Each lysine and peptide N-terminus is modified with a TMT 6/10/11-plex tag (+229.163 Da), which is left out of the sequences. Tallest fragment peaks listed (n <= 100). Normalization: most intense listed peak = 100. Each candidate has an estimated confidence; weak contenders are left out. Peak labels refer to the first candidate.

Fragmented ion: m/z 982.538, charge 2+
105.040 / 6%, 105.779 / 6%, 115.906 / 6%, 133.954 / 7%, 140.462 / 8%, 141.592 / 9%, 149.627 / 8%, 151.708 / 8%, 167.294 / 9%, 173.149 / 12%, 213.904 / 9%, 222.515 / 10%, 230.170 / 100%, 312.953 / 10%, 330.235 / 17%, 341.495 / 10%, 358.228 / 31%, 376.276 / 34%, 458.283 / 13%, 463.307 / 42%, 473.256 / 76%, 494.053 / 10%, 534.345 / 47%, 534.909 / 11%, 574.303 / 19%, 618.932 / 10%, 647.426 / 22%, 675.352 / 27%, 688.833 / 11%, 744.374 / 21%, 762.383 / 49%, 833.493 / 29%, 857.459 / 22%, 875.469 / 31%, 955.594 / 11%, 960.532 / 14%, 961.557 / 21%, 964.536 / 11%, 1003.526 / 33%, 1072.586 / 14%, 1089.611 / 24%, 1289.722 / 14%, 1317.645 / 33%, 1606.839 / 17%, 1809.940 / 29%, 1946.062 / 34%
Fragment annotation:
m/z 230.17: cleaved tag
m/z 473.26: b2
m/z 762.38: b5
m/z 534.35: y3
m/z 463.31: y2
m/z 376.28: y1
m/z 1317.65: b10
m/z 1003.53: b7
m/z 875.47: b6
m/z 358.23: b1
m/z 833.49: y6
m/z 675.35: b4
m/z 1089.61: y8
m/z 857.46: b6-18
m/z 647.43: y4
m/z 961.56: y7
m/z 744.37: b5-18
m/z 574.30: b3
m/z 330.24: a1
m/z 1606.84: y13
m/z 1289.72: y10
m/z 1072.59: y8-17
Candidate: QDTTSIQQGEIASK, 0.99
Mods: only the fixed ones
Calculated monoisotopic mass: 1963.0628 Da
Share of listed intensity explained: 73%
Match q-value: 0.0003
Taxon: Canis lupus
Residues whose order the peaks leave open: G9-E10

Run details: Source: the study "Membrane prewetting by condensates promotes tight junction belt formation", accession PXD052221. Material from Canis lupus familiaris was analysed. Protease used: trypsin. Recorded on Orbitrap Fusion Lumos.